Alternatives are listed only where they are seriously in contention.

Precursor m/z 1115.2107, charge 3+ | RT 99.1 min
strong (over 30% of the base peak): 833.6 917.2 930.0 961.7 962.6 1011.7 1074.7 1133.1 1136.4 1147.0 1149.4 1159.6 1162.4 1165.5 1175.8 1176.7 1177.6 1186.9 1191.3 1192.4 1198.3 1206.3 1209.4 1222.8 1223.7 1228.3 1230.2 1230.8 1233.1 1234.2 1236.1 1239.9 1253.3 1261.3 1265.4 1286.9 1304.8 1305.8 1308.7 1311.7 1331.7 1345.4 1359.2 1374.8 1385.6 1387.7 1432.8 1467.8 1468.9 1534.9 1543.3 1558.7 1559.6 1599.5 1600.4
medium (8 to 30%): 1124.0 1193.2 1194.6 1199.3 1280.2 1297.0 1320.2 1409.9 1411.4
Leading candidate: QVLDNLTMEKSDLEMQYETLQEELMALK at M+1
P(correct): 20%
Lower-ranked matches: QVLDN(+0.98)LTMEKSDLEMQYETLQEELMALK, 15%; Q(+0.98)VLDNLTMEKSDLEMQYETLQEELMALK, 15%; QVLDNLTMEKSDLEMQYETLQ(+0.98)EELMALK, 10%
Annotated peaks (first sequence):
y10: 1175.8
y8: 961.7
y9: 1074.7
y7: 833.6
y12: 1467.8
y11: 1304.8
y11 isotope: 1305.8
y8 isotope: 962.6
y10 isotope: 1176.7
y12 isotope: 1468.9
b12: 1374.8
y26++: 1558.7
y21++: 1280.2
b22++: 1320.2

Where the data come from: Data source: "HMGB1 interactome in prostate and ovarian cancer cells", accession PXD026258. The sample material stems from Homo sapiens. Experimental condition: material: cancer cells. Proteins were subjected to digestion with trypsin. Mass spectrometer LTQ Orbitrap Velos, fragmentation CID. Expect fragment mass errors of up to 0.5 m/z.